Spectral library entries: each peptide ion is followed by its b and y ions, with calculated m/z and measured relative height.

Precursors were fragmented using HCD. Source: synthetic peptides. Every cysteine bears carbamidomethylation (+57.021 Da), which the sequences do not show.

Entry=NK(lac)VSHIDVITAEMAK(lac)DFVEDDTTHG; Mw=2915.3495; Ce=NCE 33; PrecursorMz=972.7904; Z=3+
       m/z     Height        Ion
   213.098        485       y(2)
   314.146        174       y(3)
   315.166        271       b(2)
   415.194        130       y(4)
   433.722        139    b(7) 2+
   483.256        320    b(8) 2+
   530.221        176       y(5)
   590.322        250   b(10) 2+
   645.247        360       y(6)
   690.362        244   b(12) 2+
   751.410        270       b(6)
   774.290        660       y(7)
   866.437        312       b(7)
   873.358        380       y(8)
   965.505        999       b(8)
  1020.427        493       y(9)
  1078.589        687       b(9)
  1135.454        647      y(10)
  1335.570        441      y(11)
  1379.717        300      b(12)
  1406.607        256      y(12)
  1510.757        191      b(13)
  1581.794        186      b(14)

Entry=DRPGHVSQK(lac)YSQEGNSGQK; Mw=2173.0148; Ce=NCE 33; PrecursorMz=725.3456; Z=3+
       m/z     Height        Ion
   147.113        217       y(1)
   272.135        227       b(2)
   275.171         45       y(2)
   282.138        298    b(5) 2+
   331.672        136    b(6) 2+
   332.193        128       y(3)
   375.188        186    b(7) 2+
   419.225        190       y(4)
   426.210         48       b(4)
   439.217        148    b(8) 2+
   533.268         78       y(5)
   539.275        889    b(9) 2+
   563.268        512       b(5)
   590.289        534       y(6)
   620.807        212   b(10) 2+
   649.305         32   y(11) 2+
   662.337        394       b(6)
   664.323        163   b(11) 2+
   713.334         32   y(12) 2+
   719.332        626       y(7)
   728.352         55   b(12) 2+
   749.369        166       b(7)
   792.874         50   b(13) 2+
   847.390        190       y(8)
   877.427        490       b(8)
   934.422        999       y(9)
   951.951         32   y(17) 2+
  1077.544        284       b(9)
  1097.486        666      y(10)
  1240.607        120      b(10)
  1297.602        203      y(11)
  1327.639         33      b(11)
  1512.693         96      y(13)

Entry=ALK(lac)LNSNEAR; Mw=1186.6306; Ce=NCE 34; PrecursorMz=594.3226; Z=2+
       m/z     Height        Ion
   175.119        119       y(1)
   185.128        107       b(2)
   246.156        122       y(2)
   375.199         21       y(3)
   385.245        404       b(3)
   471.748          7    b(8) 2+
   489.242         41       y(4)
   498.329         17       b(4)
   502.262         76    y(8) 2+
   558.804         12    y(9) 2+
   576.274        195       y(5)
   690.317        798       y(6)
   803.401        999       y(7)
  1003.517        476       y(8)

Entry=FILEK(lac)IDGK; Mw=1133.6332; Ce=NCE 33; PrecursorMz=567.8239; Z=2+
       m/z     Height        Ion
   147.113        172       y(1)
   204.134        183       y(2)
   261.160        298       b(2)
   319.161        231       y(3)
   374.244         28       b(3)
   432.245        168       y(4)
   437.748         19    y(7) 2+
   494.290         22    y(8) 2+
   632.361        280       y(5)
   761.404        286       y(6)
   874.488        999       y(7)
   987.572         68       y(8)

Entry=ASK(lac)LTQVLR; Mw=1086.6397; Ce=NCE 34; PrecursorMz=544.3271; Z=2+
       m/z     Height        Ion
   159.076         52       b(2)
   175.119        245       y(1)
   288.203        120       y(2)
   359.193        152       b(3)
   387.271        100       y(3)
   465.293         39    y(7) 2+
   472.277         16       b(4)
   508.809         17    y(8) 2+
   515.330        198       y(4)
   616.378        999       y(5)
   729.462        963       y(6)
   929.578        221       y(7)
  1016.610         27       y(8)

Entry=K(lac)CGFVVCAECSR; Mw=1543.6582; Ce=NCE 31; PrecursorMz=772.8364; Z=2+
       m/z     Height        Ion
   175.119        529       y(1)
   262.151         93       y(2)
   418.175        999       b(3)
   422.182         10       y(3)
   441.184        125    y(7) 2+
   562.249         31    b(9) 2+
   564.252         17    y(9) 2+
   565.244         27       b(4)
   622.261        402       y(5)
   685.781         21   b(11) 2+
   763.381         61       b(6)
   881.360         26       y(7)
   994.448         10       b(8)
  1344.549         33      y(11)

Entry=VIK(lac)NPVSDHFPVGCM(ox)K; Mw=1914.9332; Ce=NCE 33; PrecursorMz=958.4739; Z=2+
       m/z     Height        Ion
   147.113        156       y(1)
   213.160        234       b(2)
   294.148        255       y(2)
   413.276        999       b(3)
   511.200        160       y(4)
   527.319        308       b(4)
  1062.558        271       b(9)
  1209.626        330      b(10)

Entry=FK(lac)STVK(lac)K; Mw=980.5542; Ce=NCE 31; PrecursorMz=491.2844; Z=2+
       m/z     Height        Ion
   147.113        182       y(1)
   274.176         65    y(4) 2+
   347.229        341       y(2)
   348.192        257       b(2)
   417.750         88    y(6) 2+
   435.224         76       b(3)
   446.297         72       y(3)
   536.271          8       b(4)
   547.345        108       y(4)
   634.377        999       y(5)
   635.340         56       b(5)
   834.493        163       y(6)

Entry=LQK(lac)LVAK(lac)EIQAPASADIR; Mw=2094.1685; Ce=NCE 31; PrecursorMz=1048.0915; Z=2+
       m/z     Height        Ion
   175.119        320       y(1)
   242.150        165       b(2)
   288.203        653       y(2)
   403.230         35       y(3)
   442.266        861       b(3)
   555.350        232       b(4)
   561.299         81       y(5)
   632.336         56       y(6)
   654.419        156       b(5)
   725.456        116       b(6)
   729.389        999       y(7)
   800.426        654       y(8)
   925.572         51       b(7)
   928.485        536       y(9)
  1041.569        322      y(10)
  1054.614        125       b(8)
  1167.698         66       b(9)
  1170.611        475      y(11)
  1366.794         53      b(11)
  1370.727        287      y(12)
  1441.765        430      y(13)
  1540.833        304      y(14)
  1653.917        131      y(15)

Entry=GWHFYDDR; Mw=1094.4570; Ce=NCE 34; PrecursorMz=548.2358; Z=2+
       m/z     Height        Ion
   175.119        999       y(1)
   290.146        623       y(2)
   381.167        182       b(3)
   405.173         66       y(3)
   426.685        225    y(6) 2+
   568.236        284       y(4)
   715.305        573       y(5)
   852.363        240       y(6)

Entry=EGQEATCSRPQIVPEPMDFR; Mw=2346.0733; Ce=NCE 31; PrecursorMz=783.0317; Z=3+
       m/z     Height        Ion
   175.119        153       y(1)
   187.071         15       b(2)
   315.130        216       b(3)
   322.187        999       y(2)
   333.157         83    y(5) 2+
   437.214         42       y(3)
   444.173         78       b(4)
   446.205         57    y(7) 2+
   495.739         15    y(8) 2+
   510.214          5    b(9) 2+
   515.210         38       b(5)
   552.281          2    y(9) 2+
   568.255          3       y(4)
   616.257          7       b(6)
   616.311         10   y(10) 2+
   622.770         14   b(11) 2+
   664.837          7   y(11) 2+
   665.308        295       y(5)
   742.888         30   y(12) 2+
   786.404         40   y(13) 2+
   794.350         18       y(6)
   866.419         36   y(14) 2+
   891.403        659       y(7)
   916.943         44   y(15) 2+
   952.461         53   y(16) 2+
   990.471         63       y(8)
  1016.983         21   y(17) 2+
  1019.421         17       b(9)
  1086.988          9   b(19) 2+
  1103.555         42       y(9)
  1109.523          4   y(19) 2+
  1328.667         64      y(11)
  1456.685         13      b(13)